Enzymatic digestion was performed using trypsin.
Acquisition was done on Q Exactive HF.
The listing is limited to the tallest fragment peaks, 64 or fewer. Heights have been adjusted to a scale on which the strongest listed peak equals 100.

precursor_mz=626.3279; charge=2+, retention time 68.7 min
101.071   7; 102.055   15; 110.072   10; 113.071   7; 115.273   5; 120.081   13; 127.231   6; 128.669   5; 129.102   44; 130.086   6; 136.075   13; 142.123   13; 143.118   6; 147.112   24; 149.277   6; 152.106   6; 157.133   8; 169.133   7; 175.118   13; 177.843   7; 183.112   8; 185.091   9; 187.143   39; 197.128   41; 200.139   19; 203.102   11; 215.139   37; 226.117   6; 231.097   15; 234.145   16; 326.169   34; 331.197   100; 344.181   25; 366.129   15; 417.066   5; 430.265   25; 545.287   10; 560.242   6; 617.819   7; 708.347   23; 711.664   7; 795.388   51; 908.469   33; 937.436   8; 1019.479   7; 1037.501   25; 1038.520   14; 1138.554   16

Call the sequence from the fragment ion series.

With a charge of 2+, the precursor at m/z 626.3279 amounts to 1250.641 Da as a neutral molecule.

y ladder as read from the C-terminus, with water plus a proton (19.018) as the base:
y1 147.112: +128.094 = K
y2 234.145: +87.033 = S
y3 331.197: +97.052 = P
y4 430.265: +99.068 = V
y5 545.287: +115.022 = D
y6 708.347: +163.060 = Y
y7 795.388: +87.041 = S
y8 908.469: +113.081 = L/I
y9 1037.501: +129.032 = E
y10 1138.554: +101.053 = T
Going from the last y ion to the whole peptide (MH+): 113.09 = L/I

b ions, from the N-terminus, starting at a proton (1.007):
b2 215.139: +214.132 = maybe L/I + T; order not shown
b3 344.181: +129.042 = E

So the match is LTELSYDVPSK, and its mass works out to 1250.639 Da. The mass differences alone cannot distinguish L from I.

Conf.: near certain, 99%
Interpreted peaks:
102.055  E immonium
129.102  y1-H2O+
130.086  y1-NH3+
136.075  Y immonium
147.112  y1+
185.091  PS internal
187.143  a2+
197.128  b2-H2O+
203.102  TE-CO internal
215.139  b2+
231.097  TE internal
234.145  y2+
326.169  b3-H2O+
331.197  y3+
344.181  b3+
366.129  SYD internal
430.265  y4+
545.287  y5+
617.819  prec-NH3++
708.347  y6+
795.388  y7+
908.469  y8+
1037.501  y9+
1138.554  y10+